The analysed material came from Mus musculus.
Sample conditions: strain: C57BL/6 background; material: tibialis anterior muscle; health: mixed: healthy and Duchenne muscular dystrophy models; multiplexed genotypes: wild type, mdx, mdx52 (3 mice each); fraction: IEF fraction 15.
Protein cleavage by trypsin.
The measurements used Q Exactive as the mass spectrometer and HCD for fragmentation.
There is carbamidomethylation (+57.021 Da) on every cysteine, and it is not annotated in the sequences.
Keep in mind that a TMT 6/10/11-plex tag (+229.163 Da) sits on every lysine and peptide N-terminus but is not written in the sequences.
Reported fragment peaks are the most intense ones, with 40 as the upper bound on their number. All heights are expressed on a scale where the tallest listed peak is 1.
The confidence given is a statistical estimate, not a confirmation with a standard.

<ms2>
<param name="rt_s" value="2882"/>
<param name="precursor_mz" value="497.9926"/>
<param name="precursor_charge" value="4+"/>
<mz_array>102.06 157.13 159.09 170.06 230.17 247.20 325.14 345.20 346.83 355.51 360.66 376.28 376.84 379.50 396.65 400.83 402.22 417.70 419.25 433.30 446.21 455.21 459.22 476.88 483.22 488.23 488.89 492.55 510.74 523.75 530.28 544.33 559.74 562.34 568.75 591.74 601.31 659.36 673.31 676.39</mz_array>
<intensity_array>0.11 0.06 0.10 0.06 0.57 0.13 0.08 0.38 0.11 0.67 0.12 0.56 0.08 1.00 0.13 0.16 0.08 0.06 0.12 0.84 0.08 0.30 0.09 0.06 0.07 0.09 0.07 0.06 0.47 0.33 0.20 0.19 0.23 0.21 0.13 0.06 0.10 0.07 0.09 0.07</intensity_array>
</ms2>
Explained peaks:
| m/z | ion |
|---|---|
| 376.28 | y1 |
| 433.30 | y2 |
| 562.34 | y3 |
| 676.39 | y4 |
| 345.20 | b1 |
| 402.22 | b2 |
| 530.28 | b3 |
| 601.31 | b4 |
| 544.33 | y3-H2O |
| 659.36 | y4-NH3 |
| 102.06 | Imm-E |
| 159.09 | Imm-W |
| 230.17 | intact tag |
Match: DGQAM[Oxidation]LWDLNEGK, carrying a calcium ion in place of two protons (+37.947 Da) at an undetermined site
Posterior probability: 80%
Lower-ranked matches: DGQAMLW[Oxidation]DLNEGK and a calcium ion in place of two protons (+37.947 Da), position not fixed by the fragments (prob. 10%)
The doubt is over which residue is modified.
Protein: Small ribosomal subunit protein RACK1 (Rack1, P68040) | Location: 213-225 | Observed mass: 1987.941 Da